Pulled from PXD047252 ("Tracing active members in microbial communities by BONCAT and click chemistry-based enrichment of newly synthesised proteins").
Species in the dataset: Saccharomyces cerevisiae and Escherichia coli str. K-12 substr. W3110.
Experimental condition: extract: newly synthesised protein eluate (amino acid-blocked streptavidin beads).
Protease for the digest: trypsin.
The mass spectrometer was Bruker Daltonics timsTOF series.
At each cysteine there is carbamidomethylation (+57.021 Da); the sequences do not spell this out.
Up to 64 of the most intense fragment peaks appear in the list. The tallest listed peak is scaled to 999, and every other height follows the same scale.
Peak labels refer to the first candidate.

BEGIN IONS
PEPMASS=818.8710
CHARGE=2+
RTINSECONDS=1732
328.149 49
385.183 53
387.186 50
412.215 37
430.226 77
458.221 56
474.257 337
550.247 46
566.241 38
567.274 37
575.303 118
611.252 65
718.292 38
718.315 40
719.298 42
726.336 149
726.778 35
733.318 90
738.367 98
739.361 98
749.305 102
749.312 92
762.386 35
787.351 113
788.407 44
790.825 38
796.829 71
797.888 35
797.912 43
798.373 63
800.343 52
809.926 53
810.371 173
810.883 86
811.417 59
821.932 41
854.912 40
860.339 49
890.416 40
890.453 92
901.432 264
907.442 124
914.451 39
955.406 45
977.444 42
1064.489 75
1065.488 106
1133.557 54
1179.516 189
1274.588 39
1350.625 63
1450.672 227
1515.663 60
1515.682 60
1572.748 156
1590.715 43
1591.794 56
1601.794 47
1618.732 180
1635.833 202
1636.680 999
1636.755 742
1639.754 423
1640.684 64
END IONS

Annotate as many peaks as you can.
mz,ion
474.257,y4
901.432,y7
1450.672,y12
1179.516,y9
810.371,precursor-17^2
575.303,y5
738.367,y6
430.226,a5
1064.489,y8
458.221,b5
387.186,internal-TGLD
328.149,internal-TPE
718.315,b7-18
1274.588,y10-18

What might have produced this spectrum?
1. GETGLDYYYTPETK - 0.99

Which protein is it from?
Uncharacterized metal-dependent hydrolase YcfH (ycfH, P0AFQ9, Escherichia coli), residues 93 to 106.

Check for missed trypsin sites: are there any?
None were missed.

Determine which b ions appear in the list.
b5.